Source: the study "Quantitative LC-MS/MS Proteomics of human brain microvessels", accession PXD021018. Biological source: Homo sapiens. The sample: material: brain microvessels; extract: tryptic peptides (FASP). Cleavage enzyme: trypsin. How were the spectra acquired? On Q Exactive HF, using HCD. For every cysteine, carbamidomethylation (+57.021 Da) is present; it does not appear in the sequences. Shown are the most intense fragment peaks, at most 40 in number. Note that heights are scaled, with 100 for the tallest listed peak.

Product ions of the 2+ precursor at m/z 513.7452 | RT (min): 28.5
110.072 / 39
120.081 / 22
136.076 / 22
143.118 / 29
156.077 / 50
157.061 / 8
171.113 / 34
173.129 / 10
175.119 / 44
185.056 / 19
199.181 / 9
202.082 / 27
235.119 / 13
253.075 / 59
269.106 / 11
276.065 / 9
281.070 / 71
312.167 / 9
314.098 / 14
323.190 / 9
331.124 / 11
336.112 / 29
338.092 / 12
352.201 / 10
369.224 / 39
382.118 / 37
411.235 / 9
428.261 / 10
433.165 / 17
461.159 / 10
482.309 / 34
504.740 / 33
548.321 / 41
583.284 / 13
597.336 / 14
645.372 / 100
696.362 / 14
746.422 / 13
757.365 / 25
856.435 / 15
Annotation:
y1+	156.077
y3+	312.167
y4+	411.235
y6+	583.284
y7+	696.362
b2+	202.082
b3+	331.124
b2-NH3+	185.056
b3-NH3+	314.098
p-H2O++	504.740
H immonium	110.072
Possible sequences:
1. SNELGDVGVH: near certain, 99%
Modifications: none
Precursor mass error: -1.9 ppm
Matched intensity: 24%
Protein match: Ribonuclease inhibitor (RNH1, P13489)
Residues: 65-74
Taxon: Homo sapiens
Observed mass: 1025.476 Da
Residues the ladder does not order: S1-N2, G5-D6, G8-V9